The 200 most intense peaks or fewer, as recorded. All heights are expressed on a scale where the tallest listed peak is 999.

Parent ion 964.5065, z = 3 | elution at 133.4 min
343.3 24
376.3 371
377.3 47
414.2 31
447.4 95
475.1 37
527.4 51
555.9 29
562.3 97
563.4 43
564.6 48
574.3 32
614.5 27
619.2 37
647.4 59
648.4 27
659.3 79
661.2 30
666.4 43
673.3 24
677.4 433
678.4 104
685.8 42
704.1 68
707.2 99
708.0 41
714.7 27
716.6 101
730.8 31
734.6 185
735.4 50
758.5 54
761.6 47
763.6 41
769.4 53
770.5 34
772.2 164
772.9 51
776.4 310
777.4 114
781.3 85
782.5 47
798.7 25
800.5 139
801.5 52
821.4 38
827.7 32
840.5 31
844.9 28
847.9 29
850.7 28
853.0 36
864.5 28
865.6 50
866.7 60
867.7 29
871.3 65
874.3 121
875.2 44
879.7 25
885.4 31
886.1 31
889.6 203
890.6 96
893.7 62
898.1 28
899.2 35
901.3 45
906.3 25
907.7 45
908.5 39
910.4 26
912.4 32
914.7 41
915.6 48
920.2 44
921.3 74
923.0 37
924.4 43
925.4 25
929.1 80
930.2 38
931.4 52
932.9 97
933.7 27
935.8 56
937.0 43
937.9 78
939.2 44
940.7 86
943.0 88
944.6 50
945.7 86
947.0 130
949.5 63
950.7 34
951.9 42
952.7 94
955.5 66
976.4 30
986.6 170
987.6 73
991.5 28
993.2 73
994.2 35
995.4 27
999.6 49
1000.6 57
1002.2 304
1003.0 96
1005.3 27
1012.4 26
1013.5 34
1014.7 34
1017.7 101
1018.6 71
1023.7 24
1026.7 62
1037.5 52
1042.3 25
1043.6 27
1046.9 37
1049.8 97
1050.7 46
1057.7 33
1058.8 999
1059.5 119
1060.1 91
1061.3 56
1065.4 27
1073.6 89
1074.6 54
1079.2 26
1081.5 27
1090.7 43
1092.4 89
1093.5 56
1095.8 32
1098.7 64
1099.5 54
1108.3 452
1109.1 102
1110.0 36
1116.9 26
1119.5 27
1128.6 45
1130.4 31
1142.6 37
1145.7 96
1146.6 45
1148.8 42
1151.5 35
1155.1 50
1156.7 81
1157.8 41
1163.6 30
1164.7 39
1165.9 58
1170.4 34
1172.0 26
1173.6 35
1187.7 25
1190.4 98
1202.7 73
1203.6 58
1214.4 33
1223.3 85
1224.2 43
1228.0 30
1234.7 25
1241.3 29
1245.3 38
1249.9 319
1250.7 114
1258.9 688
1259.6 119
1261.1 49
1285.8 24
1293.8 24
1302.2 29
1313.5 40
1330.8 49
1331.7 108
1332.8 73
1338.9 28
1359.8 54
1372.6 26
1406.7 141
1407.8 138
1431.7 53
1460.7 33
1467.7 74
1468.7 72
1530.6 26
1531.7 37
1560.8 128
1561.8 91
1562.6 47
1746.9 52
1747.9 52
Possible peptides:
* [TMT6plex]-LALSSVDASEQTEWQQLVDDAK[TMT6plex]	0.99
Formula: C120[13C]8H205N29[15N]2O44 | Calculated mass: 2890.4966 Da | Precursor error: +0.4 ppm | Bond coverage: 20 of 21 | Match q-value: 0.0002 | From protein: Kinetochore-associated protein 1 (KNTC1, P50748) | Residues whose order the peaks leave open: S5-V6
Peak identities: y1+ at 376.3, y2+ at 447.4, y3+ at 562.3, y4+ at 677.4, y5+ at 776.4, y6+ at 889.6, y7+ at 1017.7, y8+ at 1145.7, y9+ at 1331.7, y10+ at 1460.7, b1+ at 343.3, b2+ at 414.2, b3+ at 527.4, b4+ at 614.5, b6+ at 800.5, b7+ at 915.6, b8+ at 986.6, b9+ at 1073.6, b10+ at 1202.7, b11+ at 1330.8, b12+ at 1431.7, b12++ at 716.6, b13+ at 1560.8, b14+ at 1746.9, b14++ at 874.3, b16++ at 1002.2, b17++ at 1058.8, b18++ at 1108.3, b20++ at 1223.3, b21++ at 1258.9, y5-H2O+ at 758.5, y7-H2O+ at 999.6, b13-H2O++ at 772.2, b17-H2O++ at 1049.8, b19-H2O++ at 1156.7, b21-H2O++ at 1249.9, y11++ or b13++ at 781.3, y1+ 13C at 377.3, y3+ 13C at 563.4, y4+ 13C at 678.4, y5+ 13C at 777.4, b6+ 13C at 801.5, y6+ 13C at 890.6, b8+ 13C at 987.6, y7+ 13C at 1018.6, b9+ 13C at 1074.6, y8+ 13C at 1146.6, b10+ 13C at 1203.6, y9+ 13C at 1332.8, b14+ 13C at 1747.9

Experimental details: The sample comes from Homo sapiens. The sample: fraction: 2. Proteins were cut into peptides with trypsin. Fragmentation by CID; spectra measured on Orbitrap Fusion Lumos. Fragment m/z values are accurate only to about 0.5.